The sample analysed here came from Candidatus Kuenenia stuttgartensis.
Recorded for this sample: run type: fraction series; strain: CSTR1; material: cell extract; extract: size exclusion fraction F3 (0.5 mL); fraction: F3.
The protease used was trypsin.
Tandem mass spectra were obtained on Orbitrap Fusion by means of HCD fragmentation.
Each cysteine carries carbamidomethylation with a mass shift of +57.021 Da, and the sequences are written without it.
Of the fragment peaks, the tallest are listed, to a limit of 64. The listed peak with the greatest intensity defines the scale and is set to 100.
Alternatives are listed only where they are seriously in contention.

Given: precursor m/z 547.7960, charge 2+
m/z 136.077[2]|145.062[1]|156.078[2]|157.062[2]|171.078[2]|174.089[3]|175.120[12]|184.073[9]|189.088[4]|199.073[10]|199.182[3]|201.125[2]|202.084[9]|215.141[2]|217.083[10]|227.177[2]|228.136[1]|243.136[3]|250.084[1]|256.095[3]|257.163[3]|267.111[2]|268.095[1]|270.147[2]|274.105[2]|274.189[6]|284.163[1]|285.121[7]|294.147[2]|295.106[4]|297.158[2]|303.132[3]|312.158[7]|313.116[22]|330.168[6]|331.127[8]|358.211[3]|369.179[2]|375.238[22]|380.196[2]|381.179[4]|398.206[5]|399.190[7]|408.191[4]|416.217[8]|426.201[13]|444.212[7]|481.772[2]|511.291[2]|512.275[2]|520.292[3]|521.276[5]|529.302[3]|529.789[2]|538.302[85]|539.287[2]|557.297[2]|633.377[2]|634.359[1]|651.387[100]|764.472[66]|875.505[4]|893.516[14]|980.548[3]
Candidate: GGSELLYTVR
How sure: 99%
Mass error: +0.6 ppm
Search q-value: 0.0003
Residues the ladder does not order: none
Ion assignments: 136.077 = imm. Y, 145.062 = internal GS, 174.089 = a3, 175.120 = y1, 184.073 = b3-H2O, 189.088 = internal SE-CO, 199.073 = internal SE-H2O, 199.182 = internal LL-CO, 201.125 = internal TV, 202.084 = b3, 215.141 = internal EL-CO, 217.083 = internal SE, 227.177 = internal LL, 243.136 = internal EL, 256.095 = internal GSE-H2O, 257.163 = y2-NH3, 274.105 = internal GSE, 274.189 = y2, 303.132 = a4, 312.158 = internal SEL-H2O, 313.116 = b4-H2O, 330.168 = internal SEL, 331.127 = b4, 358.211 = y3-NH3, 375.238 = y3, 416.217 = a5, 426.201 = b5-H2O, 444.212 = b5, 481.772 = y8-H2O^2, 520.292 = y4-H2O, 521.276 = y4-NH3, 529.302 = a6, 538.302 = y4, 539.287 = precursor-NH3^2, 557.297 = b6, 633.377 = y5-H2O, 634.359 = y5-NH3, 651.387 = y5, 764.472 = y6, 875.505 = y7-H2O, 893.516 = y7, 980.548 = y8